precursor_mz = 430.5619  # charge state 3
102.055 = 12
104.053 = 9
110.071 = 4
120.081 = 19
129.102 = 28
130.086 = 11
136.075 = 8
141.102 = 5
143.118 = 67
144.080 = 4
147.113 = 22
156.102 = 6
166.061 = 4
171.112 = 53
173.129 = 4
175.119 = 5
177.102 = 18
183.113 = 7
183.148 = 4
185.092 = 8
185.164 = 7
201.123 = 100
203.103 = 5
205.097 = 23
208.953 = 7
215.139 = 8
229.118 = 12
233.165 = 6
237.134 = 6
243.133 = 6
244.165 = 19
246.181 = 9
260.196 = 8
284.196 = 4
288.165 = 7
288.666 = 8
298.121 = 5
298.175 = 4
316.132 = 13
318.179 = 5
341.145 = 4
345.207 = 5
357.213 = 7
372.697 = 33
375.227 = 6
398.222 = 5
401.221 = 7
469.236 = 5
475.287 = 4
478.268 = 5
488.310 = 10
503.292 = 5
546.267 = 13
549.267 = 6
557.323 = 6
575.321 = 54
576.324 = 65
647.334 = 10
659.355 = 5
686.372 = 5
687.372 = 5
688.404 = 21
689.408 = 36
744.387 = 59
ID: DIGFLPGDAKEK (confidence 90%)
Formula: C58H92N14O19
Calculated mass: 1288.6663 Da
Mass error: -1.9 ppm
Share of listed intensity explained: 35%
Measured neutral mass: 1288.664 Da
Assignments: y1 +K = 147.113; y4 +AKE = 475.287; y6 +GD = 647.334; y7 +P = 744.387; y7++ = 372.697; b2 +DI = 229.118; y1-H2O = 129.102; y1-NH3 = 130.086; a2 = 201.123; int IGF = 318.179; int PGDA = 341.145; int PGDAK = 469.236; immonium E = 102.055; immonium F = 120.081
Likely interfering peptide: AVIPSMIK (2+), giving b2 = 171.112; y2 = 260.196; b3 = 284.196; y4 = 478.268; y5 = 575.321; y6 = 688.404

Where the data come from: Enzyme: trypsin. The instrument was Orbitrap Exploris 480, and the fragmentation method was HCD.